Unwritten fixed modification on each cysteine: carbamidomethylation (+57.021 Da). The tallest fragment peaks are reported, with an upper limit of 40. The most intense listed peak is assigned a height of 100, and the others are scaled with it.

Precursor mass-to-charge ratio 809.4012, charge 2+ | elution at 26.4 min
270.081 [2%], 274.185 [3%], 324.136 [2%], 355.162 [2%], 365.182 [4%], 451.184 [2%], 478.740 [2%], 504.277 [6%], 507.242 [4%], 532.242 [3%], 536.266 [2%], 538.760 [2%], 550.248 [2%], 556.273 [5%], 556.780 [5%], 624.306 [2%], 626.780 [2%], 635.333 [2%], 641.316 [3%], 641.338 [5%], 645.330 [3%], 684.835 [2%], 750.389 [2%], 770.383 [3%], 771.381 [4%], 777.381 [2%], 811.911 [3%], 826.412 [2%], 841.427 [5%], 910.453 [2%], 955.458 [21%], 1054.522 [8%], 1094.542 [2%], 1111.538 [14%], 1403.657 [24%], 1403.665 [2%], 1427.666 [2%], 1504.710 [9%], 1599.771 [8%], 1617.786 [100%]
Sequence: ITYEGVNAEHETVR (almost certain)
Theoretical neutral mass: 1616.7794 Da; Intensity explained: 79%; Bonds covered: 10 of 13; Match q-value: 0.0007; Source protein: Aminomethyltransferase (gcvT, A0A1M7BDJ6); Protein's organism: Flavobacterium johnsoniae; Peptide ends: one end was not made by the enzyme
Peak annotations: [(1617.786, "precursor"), (1403.657, "y12"), (955.458, "y8"), (1111.538, "y10"), (1504.710, "y13"), (1054.522, "y9"), (504.277, "y4"), (641.338, "y5"), (556.273, "y10^2"), (841.427, "y7"), (507.242, "b4"), (770.383, "y6"), (645.330, "b6-H2O"), (274.185, "y2"), (624.306, "y5-NH3"), (451.184, "int. TYEG"), (1094.542, "y10-NH3"), (777.381, "b7")]

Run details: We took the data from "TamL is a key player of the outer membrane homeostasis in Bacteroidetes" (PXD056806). Sample origin: Flavobacterium johnsoniae. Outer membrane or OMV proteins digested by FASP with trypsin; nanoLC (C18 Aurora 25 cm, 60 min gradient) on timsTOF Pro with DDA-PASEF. Conditions of this sample: medium: CYE medium. Cleavage enzyme: trypsin. Instrument of acquisition: timsTOF Pro.